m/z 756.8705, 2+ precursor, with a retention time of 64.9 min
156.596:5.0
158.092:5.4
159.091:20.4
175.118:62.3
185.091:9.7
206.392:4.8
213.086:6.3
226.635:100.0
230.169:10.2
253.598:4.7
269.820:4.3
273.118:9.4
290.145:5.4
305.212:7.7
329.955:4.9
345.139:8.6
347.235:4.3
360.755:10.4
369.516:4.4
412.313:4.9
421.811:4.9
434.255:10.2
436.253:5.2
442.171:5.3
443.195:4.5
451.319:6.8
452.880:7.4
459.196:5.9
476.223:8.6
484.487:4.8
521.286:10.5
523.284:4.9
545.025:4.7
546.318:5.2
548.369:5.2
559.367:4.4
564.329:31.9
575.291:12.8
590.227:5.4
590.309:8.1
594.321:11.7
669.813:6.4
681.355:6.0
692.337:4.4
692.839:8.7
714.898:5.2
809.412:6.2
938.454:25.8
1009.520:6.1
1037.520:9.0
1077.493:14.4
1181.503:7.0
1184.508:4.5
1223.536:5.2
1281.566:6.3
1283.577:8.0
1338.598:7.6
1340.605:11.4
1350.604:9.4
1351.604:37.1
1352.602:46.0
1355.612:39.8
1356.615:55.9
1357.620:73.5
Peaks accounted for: {"y1": 175.12, "y2": 290.15, "y3": 476.22, "y4": 575.29, "y9": 1077.49, "b1": 436.25, "b2": 523.28, "b3": 594.32, "b4": 681.36, "b5": 809.41, "b6": 938.45, "b7": 1037.52, "y1-NH3": 158.09, "y2-NH3": 273.12, "y3-NH3": 459.20, "a7": 1009.52, "int SQE": 345.14, "imm. W": 159.09, "intact tag": 305.21}
Candidate: [TMTpro]-MSASQEVWDR
Confidence: firm, 99%
Modified residues: a TMTpro tag on the N-terminus | Formula: C58[13C]7H102N16[15N]2O21S | Cleavages seen: 9 of 9 | From protein: Cardiomyopathy-associated protein 5 (Cmya5, Q70KF4) | Organism: Mus musculus | Stretches of unproven order: none

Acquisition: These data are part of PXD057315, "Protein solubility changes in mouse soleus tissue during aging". Taxon: Mus musculus. Sample details: run type: fraction series; material: soleus muscle; fraction: 54. Proteins were subjected to digestion with trypsin. How were the spectra acquired? On Orbitrap Exploris 480, using HCD.